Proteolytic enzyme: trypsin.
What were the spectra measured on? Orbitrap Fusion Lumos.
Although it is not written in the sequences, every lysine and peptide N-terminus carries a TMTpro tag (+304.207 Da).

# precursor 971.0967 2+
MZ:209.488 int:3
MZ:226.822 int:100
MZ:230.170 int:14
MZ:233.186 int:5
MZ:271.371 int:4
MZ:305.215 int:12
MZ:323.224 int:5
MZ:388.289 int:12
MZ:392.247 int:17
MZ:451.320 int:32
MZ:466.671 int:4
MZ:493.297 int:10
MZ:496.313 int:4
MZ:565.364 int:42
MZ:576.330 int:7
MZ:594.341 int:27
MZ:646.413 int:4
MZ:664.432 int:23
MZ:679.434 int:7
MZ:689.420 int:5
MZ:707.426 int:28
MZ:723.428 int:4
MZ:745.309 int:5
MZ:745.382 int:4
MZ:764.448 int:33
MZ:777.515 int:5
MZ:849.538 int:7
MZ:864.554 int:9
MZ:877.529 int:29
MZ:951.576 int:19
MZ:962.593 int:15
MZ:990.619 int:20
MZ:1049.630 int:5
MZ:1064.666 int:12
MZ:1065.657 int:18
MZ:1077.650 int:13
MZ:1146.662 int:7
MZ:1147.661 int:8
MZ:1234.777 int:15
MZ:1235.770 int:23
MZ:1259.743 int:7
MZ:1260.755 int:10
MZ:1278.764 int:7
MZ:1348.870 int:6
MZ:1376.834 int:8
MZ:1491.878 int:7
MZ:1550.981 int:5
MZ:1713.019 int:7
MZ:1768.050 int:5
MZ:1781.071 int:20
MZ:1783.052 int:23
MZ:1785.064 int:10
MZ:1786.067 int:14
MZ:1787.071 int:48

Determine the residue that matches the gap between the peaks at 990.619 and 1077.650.
For a gap of 87.031, the match is serine (S), with residue mass 87.032.

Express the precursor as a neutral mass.
That works out to 1940.179 Da: (m/z − 1.00728) × 2.

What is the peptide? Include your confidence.
STTIGIISSLVNK [99%]

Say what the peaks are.
305.22 = whole tag, 392.25 = b(1), 451.32 = y(1), 493.30 = b(2), 565.36 = y(2), 576.33 = b(3)-H2O, 594.34 = b(3), 664.43 = y(3), 679.43 = a(4), 689.42 = b(4)-H2O, 707.43 = b(4), 764.45 = b(5), 777.52 = y(4), 849.54 = a(6), 864.55 = y(5), 877.53 = b(6), 951.58 = y(6), 962.59 = precursor-NH3++, 990.62 = b(7), 1064.67 = y(7), 1077.65 = b(8), 1146.66 = b(9)-H2O, 1147.66 = b(9)-H2O iso1, 1234.78 = y(9), 1259.74 = b(10)-H2O, 1260.76 = b(10)-H2O iso1, 1376.83 = b(11)

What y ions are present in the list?
y1, y2, y3, y4, y5, y6, y7 and y9.

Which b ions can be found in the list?
b1, b2, b3, b4, b5, b6, b7, b8 and b11.

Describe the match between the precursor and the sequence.
The calculated value is m/z 971.0974, and the resulting error is -0.8 ppm.

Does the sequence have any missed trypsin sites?
No, none.